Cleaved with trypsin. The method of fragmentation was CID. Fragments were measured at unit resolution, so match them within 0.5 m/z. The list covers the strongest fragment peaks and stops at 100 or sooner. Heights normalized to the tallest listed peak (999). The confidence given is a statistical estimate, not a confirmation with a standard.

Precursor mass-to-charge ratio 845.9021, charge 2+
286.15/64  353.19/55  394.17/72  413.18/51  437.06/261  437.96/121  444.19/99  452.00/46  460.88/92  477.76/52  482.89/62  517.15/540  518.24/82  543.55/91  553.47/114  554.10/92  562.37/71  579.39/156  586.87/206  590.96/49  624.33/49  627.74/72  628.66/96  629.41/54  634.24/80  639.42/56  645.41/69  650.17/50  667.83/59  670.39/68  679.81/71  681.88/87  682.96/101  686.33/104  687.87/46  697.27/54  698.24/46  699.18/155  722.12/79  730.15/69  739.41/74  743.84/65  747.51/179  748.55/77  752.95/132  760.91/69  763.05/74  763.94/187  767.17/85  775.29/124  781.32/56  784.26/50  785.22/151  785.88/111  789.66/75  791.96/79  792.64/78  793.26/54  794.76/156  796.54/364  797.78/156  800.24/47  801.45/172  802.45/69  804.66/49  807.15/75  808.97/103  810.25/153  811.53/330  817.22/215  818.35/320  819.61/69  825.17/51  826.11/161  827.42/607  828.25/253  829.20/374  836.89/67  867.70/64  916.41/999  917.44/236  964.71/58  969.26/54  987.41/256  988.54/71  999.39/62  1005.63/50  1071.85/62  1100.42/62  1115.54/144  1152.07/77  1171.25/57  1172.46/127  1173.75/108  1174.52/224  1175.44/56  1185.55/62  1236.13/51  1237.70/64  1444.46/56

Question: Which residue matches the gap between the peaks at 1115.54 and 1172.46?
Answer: The two peaks differ by 56.92; this matches glycine (G), residue mass 57.02.

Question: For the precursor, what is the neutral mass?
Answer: In daltons, 1689.790, from (m/z − 1.00728) × 2.

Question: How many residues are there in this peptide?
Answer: 19 residues.

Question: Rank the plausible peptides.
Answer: {"SVSSGTGGAAPSSQPASSR": "very high, 99%"}

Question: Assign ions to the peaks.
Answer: 517.15 = y5, 645.41 = y6, 916.41 = y9, 987.41 = y10, 1115.54 = y12, 1172.46 = y13, 586.87 = y13^2, 752.95 = y17^2, 775.29 = b10, 1174.52 = b14, 801.45 = y8-H2O, 686.33 = b9-H2O, 836.89 = precursor-H2O^2, 518.24 = y5 M+1, 917.44 = y9 M+1, 988.54 = y10 M+1, 1175.44 = b14 M+1

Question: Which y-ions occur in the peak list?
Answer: y5, y6, y9, y10, y12, y13 and y17.

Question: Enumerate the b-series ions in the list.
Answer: b10 and b14.

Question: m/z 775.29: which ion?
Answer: The peak at m/z 775.29 belongs to b10, i.e. the first 10 residues (SVSSGTGGAA), charge 1+.